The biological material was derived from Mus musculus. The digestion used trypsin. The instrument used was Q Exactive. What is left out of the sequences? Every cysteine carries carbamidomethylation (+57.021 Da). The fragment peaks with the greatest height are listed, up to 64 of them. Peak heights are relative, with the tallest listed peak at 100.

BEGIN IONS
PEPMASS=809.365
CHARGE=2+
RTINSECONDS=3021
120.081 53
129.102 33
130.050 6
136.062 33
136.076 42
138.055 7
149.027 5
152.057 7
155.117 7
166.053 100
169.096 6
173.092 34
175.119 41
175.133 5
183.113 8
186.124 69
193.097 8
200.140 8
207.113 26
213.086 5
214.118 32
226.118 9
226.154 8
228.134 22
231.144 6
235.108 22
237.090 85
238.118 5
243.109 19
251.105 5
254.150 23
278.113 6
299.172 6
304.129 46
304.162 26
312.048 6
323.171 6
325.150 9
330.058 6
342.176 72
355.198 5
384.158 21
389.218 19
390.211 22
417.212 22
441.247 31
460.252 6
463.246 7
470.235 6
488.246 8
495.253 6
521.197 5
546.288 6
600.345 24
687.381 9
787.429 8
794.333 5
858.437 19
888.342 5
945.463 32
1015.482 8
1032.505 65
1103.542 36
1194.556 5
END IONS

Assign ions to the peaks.
imm(F) 120.081; y1 175.119; a2 207.113; b2 235.108; b3-H3PO4 304.129; y3 390.211; b4-H3PO4 417.212; b5-H3PO4 488.246; y5 600.345; y6 687.381; y8 858.437; y9 945.463; y10-NH3 1015.482; y10 1032.505; y11 1103.542

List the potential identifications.
* SFS(+79.97)LASSGNSPISQR - good